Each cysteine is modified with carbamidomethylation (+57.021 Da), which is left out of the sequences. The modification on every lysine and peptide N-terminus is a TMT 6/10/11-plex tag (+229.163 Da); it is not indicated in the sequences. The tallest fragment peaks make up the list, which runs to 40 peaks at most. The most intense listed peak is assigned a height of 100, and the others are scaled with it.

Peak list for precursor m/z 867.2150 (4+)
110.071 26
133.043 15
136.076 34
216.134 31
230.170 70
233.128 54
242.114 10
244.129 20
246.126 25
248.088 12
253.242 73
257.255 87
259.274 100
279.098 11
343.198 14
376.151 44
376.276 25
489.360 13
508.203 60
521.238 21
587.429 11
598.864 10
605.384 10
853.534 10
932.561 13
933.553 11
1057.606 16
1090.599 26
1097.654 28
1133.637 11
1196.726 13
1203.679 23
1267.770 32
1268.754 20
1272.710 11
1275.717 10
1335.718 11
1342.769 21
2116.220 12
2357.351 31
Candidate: KHEIMVAPEKEYTLICIQSPYDN
Certainty: good
Molecular formula: C147[13C]12H252N33[15N]3O45S2; Theoretical neutral mass: 3464.8292 Da; Precursor mass error: +0.5 ppm; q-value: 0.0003; From protein: Dynein light chain roadblock (MGAL_10B074721, A0A8B6BRJ9); Species: Mytilus galloprovincialis; Precursor neutral mass: 3464.831 Da; Order not fixed by the main ion series: H2-E3, I4-M5, P8-L14, I15-S19, P20-Y21, D22-N23
Fragment ions:
110.071 26 immonium H
133.043 15 immonium C(cam)
136.076 34 immonium Y
216.134 31 ?
230.170 70 intact tag
233.128 54 ?
242.114 10 ?
244.129 20 ?
246.126 25 ?
248.088 12 y2
253.242 73 ?
257.255 87 ?
259.274 100 ?
279.098 11 ?
343.198 14 ?
376.151 44 int. PYD
376.276 25 ?
489.360 13 ?
508.203 60 y4
521.238 21 ?
587.429 11 b1
598.864 10 b6²⁺
605.384 10 ?
853.534 10 b3
932.561 13 ?
933.553 11 ?
1057.606 16 ?
1090.599 26 ?
1097.654 28 b5
1133.637 11 ?
1196.726 13 b6
1203.679 23 ?
1267.770 32 b7
1268.754 20 ?
1272.710 11 ?
1275.717 10 ?
1335.718 11 ?
1342.769 21 ?
2116.220 12 ?
2357.351 31 b14

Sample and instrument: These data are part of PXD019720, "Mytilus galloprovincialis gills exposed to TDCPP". Source species: Mytilus galloprovincialis. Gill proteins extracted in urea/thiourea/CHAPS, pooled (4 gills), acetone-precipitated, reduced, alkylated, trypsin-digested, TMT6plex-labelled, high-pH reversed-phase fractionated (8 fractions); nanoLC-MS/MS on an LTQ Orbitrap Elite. The protein sample was treated with trypsin for digestion. For these measurements the instrument was LTQ Orbitrap Elite.